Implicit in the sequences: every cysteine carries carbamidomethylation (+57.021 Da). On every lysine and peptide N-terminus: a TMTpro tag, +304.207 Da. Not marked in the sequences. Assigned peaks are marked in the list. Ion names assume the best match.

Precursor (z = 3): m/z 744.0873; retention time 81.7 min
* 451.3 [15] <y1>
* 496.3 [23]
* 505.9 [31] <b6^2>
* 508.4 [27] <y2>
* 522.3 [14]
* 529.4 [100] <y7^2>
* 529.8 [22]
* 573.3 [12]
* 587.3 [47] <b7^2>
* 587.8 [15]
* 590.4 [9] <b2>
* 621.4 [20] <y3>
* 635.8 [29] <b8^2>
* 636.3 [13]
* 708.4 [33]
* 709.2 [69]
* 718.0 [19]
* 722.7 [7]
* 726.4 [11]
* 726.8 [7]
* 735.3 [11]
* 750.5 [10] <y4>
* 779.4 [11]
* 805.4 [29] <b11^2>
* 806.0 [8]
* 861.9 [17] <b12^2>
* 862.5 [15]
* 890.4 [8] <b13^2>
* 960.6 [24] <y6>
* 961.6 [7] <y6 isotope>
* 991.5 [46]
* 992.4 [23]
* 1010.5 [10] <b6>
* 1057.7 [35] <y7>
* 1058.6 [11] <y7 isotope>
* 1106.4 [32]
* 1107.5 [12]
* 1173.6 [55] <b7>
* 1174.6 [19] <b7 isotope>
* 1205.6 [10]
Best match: VWPHADYPPIEIGK
Posterior probability: 0.99
Modifications: only the fixed ones
Molecular formula: C94[13C]14H162N20[15N]4O26
Theoretical neutral mass: 2229.2443 Da
Explained intensity: 55%
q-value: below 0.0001
Source protein: Catalase (KY5_5332, A0A291QEX1)
Location: 287-300
Species: Streptomyces formicae

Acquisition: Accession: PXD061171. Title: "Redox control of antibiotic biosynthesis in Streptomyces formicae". The biological source of the sample is Streptomyces formicae. Sample details: material: whole-cell biomass; medium: SFM agar; time: 5 days growth. The peptides come from proteins digested with trypsin. Instrument = Orbitrap Eclipse; fragmentation = CID. Expect fragment mass errors of up to 0.5 m/z.